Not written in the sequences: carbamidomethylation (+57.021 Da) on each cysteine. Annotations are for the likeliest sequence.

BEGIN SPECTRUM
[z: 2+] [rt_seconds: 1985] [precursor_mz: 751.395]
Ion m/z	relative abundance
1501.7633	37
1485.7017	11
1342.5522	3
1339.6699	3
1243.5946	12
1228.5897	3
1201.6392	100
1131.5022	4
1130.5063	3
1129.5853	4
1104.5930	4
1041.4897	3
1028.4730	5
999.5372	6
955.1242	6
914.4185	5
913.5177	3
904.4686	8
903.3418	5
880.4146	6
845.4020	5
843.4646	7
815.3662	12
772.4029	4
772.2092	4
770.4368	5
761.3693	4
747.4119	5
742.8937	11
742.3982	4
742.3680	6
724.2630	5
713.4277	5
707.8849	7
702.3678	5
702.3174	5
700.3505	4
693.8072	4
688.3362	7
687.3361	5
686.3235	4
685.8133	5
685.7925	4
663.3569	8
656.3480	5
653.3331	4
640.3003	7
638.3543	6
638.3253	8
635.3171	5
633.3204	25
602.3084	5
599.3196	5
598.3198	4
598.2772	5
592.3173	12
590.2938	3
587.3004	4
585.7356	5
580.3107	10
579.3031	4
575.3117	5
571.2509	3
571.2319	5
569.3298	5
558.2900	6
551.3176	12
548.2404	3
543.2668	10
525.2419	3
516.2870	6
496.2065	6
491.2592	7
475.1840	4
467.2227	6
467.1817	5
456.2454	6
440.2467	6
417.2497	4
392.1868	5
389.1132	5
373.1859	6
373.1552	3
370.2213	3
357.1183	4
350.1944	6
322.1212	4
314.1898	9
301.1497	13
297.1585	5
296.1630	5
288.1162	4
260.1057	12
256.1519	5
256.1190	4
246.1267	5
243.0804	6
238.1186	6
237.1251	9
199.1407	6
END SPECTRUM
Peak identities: {"417.25": "y5", "633.32": "y7", "904.47": "y10", "1104.59": "y12", "1201.64": "y13", "301.15": "b4", "598.32": "b7", "999.54": "y11-H2O", "592.32": "y13-H2O 2+", "467.22": "b6-H2O", "580.31": "b7-H2O", "742.40": "prec-H2O 2+", "742.89": "prec-NH3 2+", "456.25": "int(PSLAS)", "569.33": "int(PSLASL)"}
Top candidate: AAGTPSLASLSQ[+0.9840]AGAAK
P(correct): 0.35
Alternatives: none of these (confidence 0.65)
Precursor neutral mass: 1500.775 Da

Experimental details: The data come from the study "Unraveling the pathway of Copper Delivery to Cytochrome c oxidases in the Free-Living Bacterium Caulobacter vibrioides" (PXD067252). The sample was prepared from Caulobacter vibrioides NA1000. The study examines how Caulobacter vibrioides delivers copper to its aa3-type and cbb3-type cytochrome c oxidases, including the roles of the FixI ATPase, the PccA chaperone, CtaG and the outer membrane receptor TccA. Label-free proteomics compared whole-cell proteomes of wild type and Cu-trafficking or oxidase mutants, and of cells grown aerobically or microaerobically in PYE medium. Experimental condition: strain: NA1000; material: whole cells. Digestion of the proteins employed trypsin. Run on timsTOF Pro.